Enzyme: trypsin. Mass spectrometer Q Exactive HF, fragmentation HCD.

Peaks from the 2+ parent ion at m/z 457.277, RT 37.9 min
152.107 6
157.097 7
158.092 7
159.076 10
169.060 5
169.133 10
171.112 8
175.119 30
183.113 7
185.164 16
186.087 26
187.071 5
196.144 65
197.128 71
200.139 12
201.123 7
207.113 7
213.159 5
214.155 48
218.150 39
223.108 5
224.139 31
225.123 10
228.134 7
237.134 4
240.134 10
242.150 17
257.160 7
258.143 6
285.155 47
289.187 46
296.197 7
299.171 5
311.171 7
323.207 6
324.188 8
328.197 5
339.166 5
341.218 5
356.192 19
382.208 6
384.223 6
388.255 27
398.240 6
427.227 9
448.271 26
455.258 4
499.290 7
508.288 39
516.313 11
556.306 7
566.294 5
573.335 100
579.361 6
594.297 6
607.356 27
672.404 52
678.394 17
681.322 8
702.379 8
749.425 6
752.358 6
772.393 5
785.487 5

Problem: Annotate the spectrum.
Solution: 218.150 is y2, 289.187 is y3, 388.255 is y4, 516.313 is y5, 573.335 is y6, 672.404 is y7, 785.487 is y8, 242.150 is b2, 341.218 is b3, 398.240 is b4, 200.139 is y2-H2O, 201.123 is y2-NH3, 499.290 is y5-NH3, 556.306 is y6-NH3, 224.139 is b2-H2O, 225.123 is b2-NH3, 323.207 is b3-H2O, 324.188 is b3-NH3, 508.288 is b5-H2O, 607.356 is b6-H2O, 678.394 is b7-H2O, 749.425 is b8-H2O, 214.155 is a2, 448.271 is precursor-H2O++, 157.097 is VG internal, 158.092 is GQ-CO internal, 171.112 is VA internal, 185.164 is LV-CO internal, 186.087 is GQ internal, 213.159 is LV internal, 228.134 is QV internal, 285.155 is VGQ internal, 299.171 is QVA internal, 356.192 is GQVA internal, 384.223 is VGQV internal

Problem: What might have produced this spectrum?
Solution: QLVGQVAAK
P(correct): 99%
Lower-ranked matches: n/a

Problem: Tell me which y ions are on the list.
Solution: y2, y3, y4, y5, y6, y7 and y8.

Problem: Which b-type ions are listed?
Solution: b2, b3 and b4.

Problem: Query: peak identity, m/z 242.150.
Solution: The m/z 242.150 peak is b2, meaning the first 2 residues (QL), charge 1+.